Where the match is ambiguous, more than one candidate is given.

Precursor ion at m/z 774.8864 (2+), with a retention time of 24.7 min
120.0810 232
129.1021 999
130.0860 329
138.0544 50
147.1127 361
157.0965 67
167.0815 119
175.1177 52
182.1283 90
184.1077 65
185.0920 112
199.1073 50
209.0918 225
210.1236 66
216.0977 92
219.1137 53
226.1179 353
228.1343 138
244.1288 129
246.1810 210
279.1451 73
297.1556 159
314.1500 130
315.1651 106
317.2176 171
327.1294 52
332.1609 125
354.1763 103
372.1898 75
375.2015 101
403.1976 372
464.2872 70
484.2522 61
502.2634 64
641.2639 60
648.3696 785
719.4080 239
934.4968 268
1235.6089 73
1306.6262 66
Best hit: DKAGNESQAPSFAVK, probability 0.99
Modified residues: none
Bond coverage: 10 of 14
Protein match: Amidase enhancer domain protein (lytB, A0A0B6AHN6)
Neutral mass: 1547.758 Da
Order not shown by the fragments: D1-K2, N5-E6, S7-Q8, P10-S11
Fragment matches:
120.0810: imm. F
129.1021: y1-H2O
130.0860: y1-NH3
147.1127: y1
157.0965: int PS-CO
167.0815: int PS-H2O
185.0920: int PS
216.0977: int SQ
219.1137: int FA
226.1179: b2-H2O
244.1288: b2
246.1810: y2
297.1556: b3-H2O
314.1500: int PSF-H2O
315.1651: b3
317.2176: y3
332.1609: int PSF
354.1763: b4-H2O
372.1898: b4
403.1976: int APSF
464.2872: y4
502.2634: int PSFAV
648.3696: y6
719.4080: y7
934.4968: y9

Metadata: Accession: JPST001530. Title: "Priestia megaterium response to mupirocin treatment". Sample species: Priestia megaterium NBRC 15308 = ATCC 14581. Recorded for this sample: strain: NBRC 15308 (ATCC 14581). Proteins were cut into peptides with trypsin. MS/MS acquired on Q Exactive.